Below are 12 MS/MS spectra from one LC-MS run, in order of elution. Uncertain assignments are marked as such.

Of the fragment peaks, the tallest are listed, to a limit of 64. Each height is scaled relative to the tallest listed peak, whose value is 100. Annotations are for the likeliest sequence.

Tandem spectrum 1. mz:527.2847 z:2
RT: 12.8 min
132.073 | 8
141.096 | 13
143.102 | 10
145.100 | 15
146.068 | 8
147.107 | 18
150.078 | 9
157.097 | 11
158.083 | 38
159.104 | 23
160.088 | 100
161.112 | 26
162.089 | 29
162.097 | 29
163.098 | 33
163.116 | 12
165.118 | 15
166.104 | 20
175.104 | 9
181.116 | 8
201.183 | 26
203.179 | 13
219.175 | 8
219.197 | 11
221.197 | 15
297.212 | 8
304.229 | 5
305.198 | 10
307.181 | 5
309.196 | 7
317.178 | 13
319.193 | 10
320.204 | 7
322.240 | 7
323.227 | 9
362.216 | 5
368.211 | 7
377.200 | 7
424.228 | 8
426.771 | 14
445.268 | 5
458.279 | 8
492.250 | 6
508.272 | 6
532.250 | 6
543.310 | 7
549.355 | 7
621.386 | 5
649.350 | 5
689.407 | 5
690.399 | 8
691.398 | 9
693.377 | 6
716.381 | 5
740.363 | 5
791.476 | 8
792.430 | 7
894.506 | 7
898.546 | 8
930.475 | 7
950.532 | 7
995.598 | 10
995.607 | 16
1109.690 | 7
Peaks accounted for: no ion series assigned
Possible sequences: no reliable match
Precursor neutral mass: 1052.555 Da

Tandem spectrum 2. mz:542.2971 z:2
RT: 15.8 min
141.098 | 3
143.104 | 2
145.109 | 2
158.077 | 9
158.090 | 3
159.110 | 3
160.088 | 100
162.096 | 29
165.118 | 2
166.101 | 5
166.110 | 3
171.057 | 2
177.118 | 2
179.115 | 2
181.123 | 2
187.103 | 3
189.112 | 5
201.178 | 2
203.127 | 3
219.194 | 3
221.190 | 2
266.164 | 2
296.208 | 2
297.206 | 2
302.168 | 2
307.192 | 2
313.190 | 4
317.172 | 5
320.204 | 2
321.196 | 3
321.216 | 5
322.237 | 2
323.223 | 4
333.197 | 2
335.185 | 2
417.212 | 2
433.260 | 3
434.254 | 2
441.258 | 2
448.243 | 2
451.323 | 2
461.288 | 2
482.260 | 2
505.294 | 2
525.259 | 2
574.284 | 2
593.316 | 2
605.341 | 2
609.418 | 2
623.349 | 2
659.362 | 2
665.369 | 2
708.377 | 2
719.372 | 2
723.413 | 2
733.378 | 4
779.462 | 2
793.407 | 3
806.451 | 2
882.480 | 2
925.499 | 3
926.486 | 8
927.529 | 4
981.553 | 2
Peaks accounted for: no ion series assigned
Possible sequences: no reliable match
Precursor neutral mass: 1082.580 Da

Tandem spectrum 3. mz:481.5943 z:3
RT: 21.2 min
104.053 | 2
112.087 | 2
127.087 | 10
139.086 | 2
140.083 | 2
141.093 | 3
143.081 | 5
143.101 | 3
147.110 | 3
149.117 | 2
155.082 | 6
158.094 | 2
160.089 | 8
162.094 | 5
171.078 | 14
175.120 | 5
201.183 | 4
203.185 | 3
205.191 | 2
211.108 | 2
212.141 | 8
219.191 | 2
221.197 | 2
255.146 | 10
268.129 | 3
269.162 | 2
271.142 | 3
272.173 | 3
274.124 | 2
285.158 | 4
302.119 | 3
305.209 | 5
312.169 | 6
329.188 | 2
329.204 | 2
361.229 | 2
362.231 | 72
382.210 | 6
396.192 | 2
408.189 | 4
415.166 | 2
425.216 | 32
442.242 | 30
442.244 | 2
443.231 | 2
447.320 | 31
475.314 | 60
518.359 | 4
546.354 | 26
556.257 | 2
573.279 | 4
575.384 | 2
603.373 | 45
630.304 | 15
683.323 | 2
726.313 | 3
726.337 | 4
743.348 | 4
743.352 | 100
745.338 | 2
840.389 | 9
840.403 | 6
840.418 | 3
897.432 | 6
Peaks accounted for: no ion series assigned
Possible sequences: not identified
Precursor neutral mass: 1441.761 Da

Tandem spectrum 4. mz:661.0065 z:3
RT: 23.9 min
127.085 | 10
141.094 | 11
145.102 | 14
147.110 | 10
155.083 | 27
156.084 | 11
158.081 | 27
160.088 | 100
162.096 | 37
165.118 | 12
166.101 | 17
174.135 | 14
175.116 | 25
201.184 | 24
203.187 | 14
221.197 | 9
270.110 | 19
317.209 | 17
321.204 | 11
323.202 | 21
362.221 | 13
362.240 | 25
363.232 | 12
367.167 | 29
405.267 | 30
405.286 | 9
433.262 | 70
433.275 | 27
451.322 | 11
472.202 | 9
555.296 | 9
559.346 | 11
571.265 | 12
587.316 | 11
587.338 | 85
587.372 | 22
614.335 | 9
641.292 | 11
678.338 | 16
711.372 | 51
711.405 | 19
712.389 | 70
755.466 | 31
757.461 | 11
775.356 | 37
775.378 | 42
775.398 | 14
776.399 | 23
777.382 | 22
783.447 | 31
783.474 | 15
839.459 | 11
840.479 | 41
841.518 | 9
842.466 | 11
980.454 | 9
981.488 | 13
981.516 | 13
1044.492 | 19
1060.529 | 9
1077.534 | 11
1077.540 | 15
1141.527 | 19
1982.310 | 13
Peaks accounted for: 587.34 -> b4, 775.38 -> y7, 840.48 -> b7, 433.28 -> b2, 175.12 -> y1, 362.24 -> b1, 1141.53 -> y11, 270.11 -> internal PGD, 1044.49 -> y10, 783.47 -> b6, 571.27 -> y11(2+), 1077.53 -> y11-64
Possible sequences: {"(itraq8)-GAPGPVGPPGDPGLM(ox)GER": "90%"}
Calculated monoisotopic mass: 1980.0042 Da
Precursor mass error: -3.3 ppm
Protein's organism: Mus musculus
Precursor neutral mass: 1979.998 Da

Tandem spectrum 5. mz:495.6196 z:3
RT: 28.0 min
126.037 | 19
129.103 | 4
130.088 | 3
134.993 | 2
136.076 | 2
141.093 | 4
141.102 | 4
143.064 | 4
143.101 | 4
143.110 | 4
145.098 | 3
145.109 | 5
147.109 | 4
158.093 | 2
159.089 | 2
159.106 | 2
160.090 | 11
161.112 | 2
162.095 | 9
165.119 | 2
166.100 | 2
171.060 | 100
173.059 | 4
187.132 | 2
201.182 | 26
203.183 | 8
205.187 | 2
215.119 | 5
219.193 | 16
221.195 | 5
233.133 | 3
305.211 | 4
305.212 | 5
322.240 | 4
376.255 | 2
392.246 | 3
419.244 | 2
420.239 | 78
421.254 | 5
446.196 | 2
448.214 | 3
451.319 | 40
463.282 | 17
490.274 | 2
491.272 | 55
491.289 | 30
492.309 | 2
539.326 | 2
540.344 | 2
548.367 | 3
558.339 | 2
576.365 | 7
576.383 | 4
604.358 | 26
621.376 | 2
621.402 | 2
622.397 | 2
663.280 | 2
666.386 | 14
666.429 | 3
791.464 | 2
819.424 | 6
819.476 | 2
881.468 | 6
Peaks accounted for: no ion series assigned
Possible sequences: none found
Precursor neutral mass: 1483.837 Da

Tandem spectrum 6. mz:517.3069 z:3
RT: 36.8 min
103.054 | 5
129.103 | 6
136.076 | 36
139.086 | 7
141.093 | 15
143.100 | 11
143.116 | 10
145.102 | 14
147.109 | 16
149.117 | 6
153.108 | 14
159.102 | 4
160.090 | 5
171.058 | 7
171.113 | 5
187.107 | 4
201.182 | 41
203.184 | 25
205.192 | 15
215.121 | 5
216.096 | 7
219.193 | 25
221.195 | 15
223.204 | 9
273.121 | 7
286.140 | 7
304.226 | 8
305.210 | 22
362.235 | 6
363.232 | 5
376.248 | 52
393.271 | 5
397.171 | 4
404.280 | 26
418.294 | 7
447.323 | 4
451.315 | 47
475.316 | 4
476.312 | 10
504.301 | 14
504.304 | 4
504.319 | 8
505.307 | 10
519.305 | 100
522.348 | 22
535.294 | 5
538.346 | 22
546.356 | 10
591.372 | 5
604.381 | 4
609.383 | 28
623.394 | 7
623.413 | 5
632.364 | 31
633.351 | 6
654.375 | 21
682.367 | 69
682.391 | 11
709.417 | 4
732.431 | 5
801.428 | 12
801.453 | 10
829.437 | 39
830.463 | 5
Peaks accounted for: no ion series assigned
Possible sequences: unknown
Precursor neutral mass: 1548.899 Da

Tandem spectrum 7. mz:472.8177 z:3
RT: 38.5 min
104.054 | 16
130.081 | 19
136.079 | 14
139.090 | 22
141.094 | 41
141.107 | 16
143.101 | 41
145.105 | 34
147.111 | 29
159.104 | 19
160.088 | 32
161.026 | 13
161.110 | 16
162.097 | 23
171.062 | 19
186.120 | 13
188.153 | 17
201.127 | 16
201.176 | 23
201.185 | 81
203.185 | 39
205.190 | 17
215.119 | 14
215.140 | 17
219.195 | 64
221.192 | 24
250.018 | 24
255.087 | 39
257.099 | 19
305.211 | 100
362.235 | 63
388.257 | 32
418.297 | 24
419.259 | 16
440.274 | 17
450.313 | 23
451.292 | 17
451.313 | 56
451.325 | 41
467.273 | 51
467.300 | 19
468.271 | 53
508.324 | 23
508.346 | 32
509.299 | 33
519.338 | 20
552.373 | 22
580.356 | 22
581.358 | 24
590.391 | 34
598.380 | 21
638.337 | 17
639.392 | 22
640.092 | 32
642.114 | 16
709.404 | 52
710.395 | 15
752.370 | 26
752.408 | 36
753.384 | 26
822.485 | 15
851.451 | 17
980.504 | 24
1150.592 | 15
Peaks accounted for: no ion series assigned
Possible sequences: unassigned
Precursor neutral mass: 1415.431 Da

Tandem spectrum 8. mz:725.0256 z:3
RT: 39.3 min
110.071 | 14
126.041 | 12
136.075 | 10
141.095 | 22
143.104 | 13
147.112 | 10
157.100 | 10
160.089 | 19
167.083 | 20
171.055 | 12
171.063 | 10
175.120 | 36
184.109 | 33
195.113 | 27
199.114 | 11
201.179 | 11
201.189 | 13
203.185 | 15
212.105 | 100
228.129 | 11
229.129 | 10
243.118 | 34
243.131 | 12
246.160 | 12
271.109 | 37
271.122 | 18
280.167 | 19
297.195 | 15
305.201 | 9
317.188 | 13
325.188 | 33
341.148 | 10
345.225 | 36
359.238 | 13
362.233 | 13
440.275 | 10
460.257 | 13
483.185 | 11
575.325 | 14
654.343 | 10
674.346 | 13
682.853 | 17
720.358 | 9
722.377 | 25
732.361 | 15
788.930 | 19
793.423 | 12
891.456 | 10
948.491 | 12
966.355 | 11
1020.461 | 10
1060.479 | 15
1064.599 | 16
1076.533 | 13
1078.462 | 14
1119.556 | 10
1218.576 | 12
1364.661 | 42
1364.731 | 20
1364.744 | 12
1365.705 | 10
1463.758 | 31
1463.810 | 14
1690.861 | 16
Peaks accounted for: no ion series assigned
Possible sequences: no peptide assigned
Precursor neutral mass: 2172.055 Da

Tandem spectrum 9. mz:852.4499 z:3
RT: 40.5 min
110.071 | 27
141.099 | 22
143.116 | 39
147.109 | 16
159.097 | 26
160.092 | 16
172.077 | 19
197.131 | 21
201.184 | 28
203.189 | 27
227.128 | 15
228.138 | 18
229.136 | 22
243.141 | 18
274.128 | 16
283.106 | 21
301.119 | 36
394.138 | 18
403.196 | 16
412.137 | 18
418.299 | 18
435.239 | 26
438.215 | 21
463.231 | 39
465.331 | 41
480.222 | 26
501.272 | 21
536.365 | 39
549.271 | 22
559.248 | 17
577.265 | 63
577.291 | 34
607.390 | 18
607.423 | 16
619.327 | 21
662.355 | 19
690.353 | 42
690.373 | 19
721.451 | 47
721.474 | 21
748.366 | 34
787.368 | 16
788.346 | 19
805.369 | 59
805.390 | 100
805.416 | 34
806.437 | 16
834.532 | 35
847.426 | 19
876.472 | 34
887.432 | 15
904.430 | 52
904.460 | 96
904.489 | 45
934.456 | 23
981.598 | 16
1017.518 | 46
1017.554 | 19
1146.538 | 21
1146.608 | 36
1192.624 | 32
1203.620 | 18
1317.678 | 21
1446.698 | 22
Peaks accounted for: no ion series assigned
Possible sequences: no confident match
Precursor neutral mass: 2554.328 Da

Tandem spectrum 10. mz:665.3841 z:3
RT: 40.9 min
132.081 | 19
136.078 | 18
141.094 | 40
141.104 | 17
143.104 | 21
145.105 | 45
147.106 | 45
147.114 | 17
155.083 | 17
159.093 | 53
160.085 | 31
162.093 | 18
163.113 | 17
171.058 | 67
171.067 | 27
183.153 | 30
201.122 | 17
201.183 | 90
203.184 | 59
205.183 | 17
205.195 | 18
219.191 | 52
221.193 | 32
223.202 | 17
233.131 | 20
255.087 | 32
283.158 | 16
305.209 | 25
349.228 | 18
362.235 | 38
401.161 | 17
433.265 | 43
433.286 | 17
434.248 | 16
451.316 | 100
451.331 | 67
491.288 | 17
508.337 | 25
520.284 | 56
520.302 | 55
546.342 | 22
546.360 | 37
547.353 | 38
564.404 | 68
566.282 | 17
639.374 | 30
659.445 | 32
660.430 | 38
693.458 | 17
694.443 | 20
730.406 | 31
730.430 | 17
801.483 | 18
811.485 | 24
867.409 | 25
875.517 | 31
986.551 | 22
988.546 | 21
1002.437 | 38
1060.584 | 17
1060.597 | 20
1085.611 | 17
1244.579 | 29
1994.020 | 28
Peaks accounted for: no ion series assigned
Possible sequences: no peptide assigned
Precursor neutral mass: 1993.130 Da

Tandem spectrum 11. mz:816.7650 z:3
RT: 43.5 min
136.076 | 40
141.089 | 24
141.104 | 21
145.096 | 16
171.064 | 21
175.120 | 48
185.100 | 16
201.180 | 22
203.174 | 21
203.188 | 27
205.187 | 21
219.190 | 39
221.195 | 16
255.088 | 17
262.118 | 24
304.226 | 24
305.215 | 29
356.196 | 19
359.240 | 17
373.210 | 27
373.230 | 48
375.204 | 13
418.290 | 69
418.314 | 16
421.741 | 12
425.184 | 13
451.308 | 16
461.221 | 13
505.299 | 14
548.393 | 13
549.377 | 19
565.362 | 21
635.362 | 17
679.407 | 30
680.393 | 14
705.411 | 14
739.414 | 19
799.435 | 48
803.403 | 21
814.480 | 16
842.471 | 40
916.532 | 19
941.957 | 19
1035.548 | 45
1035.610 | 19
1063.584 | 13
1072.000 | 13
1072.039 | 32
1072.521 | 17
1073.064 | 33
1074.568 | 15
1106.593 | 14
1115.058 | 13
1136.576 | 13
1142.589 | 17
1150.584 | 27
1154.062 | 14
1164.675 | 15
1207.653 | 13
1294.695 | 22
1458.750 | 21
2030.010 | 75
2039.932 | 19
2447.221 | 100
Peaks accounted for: no ion series assigned
Possible sequences: unassigned
Precursor neutral mass: 2447.273 Da

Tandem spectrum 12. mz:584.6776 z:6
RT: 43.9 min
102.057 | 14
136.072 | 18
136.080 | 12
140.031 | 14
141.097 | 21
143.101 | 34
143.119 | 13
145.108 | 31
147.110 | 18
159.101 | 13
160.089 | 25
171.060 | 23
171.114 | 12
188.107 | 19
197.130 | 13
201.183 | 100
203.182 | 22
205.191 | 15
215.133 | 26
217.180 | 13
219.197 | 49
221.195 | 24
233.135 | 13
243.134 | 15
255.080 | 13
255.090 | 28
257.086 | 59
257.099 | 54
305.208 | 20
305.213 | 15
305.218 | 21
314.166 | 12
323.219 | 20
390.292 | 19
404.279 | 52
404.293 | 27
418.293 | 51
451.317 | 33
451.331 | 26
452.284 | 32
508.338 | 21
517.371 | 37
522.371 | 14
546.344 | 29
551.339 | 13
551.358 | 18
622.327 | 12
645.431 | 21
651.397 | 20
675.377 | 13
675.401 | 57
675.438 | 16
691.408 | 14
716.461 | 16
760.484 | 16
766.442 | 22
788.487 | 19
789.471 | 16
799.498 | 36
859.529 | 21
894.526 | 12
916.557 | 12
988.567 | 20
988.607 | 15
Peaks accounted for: no ion series assigned
Possible sequences: unassigned
Precursor neutral mass: 3502.022 Da

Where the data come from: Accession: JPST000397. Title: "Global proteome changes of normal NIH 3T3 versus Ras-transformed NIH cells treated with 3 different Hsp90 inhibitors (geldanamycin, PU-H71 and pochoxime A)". The sample originates from Mus musculus. Conditions of this sample: material: cultured fibroblast cells; time: 24 h treatment; medium: DMEM with 10% fetal bovine serum; mixed in run: normal NIH-3T3 and Ras-transformed NIH-3T3 cells treated with vehicle (DMSO), geldanamycin, PU-H71 or pochoxime A. Protein digestion was performed with trypsin. Instrument: TripleTOF 5600.